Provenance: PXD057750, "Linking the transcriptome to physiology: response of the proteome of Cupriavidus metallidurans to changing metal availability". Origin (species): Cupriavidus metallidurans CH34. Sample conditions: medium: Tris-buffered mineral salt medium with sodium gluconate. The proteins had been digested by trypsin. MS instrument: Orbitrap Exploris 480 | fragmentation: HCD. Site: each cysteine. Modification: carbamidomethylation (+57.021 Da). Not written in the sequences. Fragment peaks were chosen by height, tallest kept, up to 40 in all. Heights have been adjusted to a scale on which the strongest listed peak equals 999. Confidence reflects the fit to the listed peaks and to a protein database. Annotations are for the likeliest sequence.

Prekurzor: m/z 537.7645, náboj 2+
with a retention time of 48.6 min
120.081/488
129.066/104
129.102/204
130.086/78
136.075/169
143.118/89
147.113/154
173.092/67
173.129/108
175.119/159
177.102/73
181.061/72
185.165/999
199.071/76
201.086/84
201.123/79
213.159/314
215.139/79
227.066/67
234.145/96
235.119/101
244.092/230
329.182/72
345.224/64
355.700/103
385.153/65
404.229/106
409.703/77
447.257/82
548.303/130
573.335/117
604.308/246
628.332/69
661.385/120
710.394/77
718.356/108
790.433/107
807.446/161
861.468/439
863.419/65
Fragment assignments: y1 +K 147.113; y5 604.308; y6 +N 718.356; b2 +AG 129.066; b3 +D 244.092; y1-H2O 129.102; y1-NH3 130.086
Sequence: AGDLNPSSWK
Chance of being right: 99%
Mods: none
Formula: C47H71N13O16
Precursor mass error: +0.3 ppm
Intensity explained: 18%
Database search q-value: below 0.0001
Source protein: 3-methylmercaptopropionyl-CoA dehydrogenase (Rmet_0739, Q1LQF1)
Measured neutral mass: 1073.514 Da
Stretches of unproven order: A1-G2, P6-W9
Probably mixed in: IVAELTNVSK, 2+, precursor 537.31. Ions: b2 213.159; y2 234.145; y4 447.257; y5 548.303; y6 661.385; y7 790.433; y8 861.468